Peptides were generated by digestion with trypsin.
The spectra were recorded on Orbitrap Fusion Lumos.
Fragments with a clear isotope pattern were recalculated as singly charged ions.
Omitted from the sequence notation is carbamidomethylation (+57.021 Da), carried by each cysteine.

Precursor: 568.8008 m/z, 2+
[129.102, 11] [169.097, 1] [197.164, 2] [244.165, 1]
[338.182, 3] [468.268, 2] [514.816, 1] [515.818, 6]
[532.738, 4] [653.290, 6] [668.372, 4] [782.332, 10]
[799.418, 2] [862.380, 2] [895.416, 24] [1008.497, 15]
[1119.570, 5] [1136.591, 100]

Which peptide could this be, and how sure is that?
{"KLLEGEEYR": "99%"}

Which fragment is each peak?
mz,ion
338.18,y2
653.29,y5
782.33,y6
799.42,b7
895.42,y7
1008.50,y8
1136.59,prec